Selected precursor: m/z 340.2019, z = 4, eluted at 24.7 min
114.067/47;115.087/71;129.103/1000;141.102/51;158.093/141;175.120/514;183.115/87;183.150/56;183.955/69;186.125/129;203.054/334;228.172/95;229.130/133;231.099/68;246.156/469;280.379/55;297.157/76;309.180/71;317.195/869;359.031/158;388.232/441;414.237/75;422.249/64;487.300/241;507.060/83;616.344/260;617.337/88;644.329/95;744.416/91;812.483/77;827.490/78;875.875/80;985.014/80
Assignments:
175.120 → y1
246.156 → y2
317.195 → y3
388.232 → y4
487.300 → y5
616.344 → y6
228.172 → b2
158.093 → y1-17
229.130 → y2-17
186.125 → internal GK
231.099 → internal TE
414.237 → internal EVGK
Sequence: VKTEVGKEVAAAR
Confidence: 0.98
Theoretical neutral mass: 1356.7725 Da
Precursor error: +4.4 ppm
Explained intensity: 55%
Cleavages seen: 7 of 12
Source protein: DCC-interacting protein 13-beta (APPL2, Q8NEU8)
Residues: 159-171
Observed mass: 1356.778 Da
Residues whose order the peaks leave open: V1-K2, T3-K7

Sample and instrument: The analysed material came from Homo sapiens. Digest: trypsin. Fragmentation method: HCD.